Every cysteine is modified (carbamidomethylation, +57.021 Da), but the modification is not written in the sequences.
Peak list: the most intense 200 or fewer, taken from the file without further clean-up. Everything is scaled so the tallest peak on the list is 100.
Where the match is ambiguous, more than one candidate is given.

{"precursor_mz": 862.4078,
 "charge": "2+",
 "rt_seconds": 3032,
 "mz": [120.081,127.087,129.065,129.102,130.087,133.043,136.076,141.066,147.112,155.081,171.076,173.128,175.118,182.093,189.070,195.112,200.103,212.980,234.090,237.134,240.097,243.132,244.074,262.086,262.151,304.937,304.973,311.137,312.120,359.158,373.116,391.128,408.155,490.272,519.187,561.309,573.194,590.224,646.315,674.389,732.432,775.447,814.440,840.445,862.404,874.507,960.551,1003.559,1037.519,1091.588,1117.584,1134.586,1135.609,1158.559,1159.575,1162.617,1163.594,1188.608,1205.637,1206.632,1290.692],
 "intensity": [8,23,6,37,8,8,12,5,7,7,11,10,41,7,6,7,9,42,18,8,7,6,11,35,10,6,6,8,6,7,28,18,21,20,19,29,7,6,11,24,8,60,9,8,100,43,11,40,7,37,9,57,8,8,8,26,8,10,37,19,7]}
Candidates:
  CTEQAMEVTLAGK[Carbamyl]SR (prob. 90%)
Calculated monoisotopic mass: 1722.8029 Da; Error: -1.1 ppm; Explained intensity: 61%; Cleavages seen: 12 of 14; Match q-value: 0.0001; Protein: Uncharacterized protein (DPMN_145644, A0A9D4J1D9); Residues: 383-397; Protein's organism: Dreissena polymorpha; Order not fixed by the main ion series: C1-T2, G12-K13
Peaks accounted for:
int(AG): 129.065
a1: 133.043
y1: 175.118
int(QA): 200.103
a2: 234.090
b2-H2O: 244.074
b2: 262.086
y2: 262.151
int(TEQ): 359.158
b3-H2O: 373.116
b3: 391.128
y4: 490.272
b4: 519.187
y5: 561.309
b5-NH3: 573.194
b5: 590.224
y6: 674.389
y7: 775.447
precursor++: 862.404
y8: 874.507
y9: 1003.559
y10: 1134.586
y11-NH3: 1188.608
y11: 1205.637
y11 iso1: 1206.632

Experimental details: The sample derives from Dreissena polymorpha. Cleaved with trypsin. Run on Q Exactive.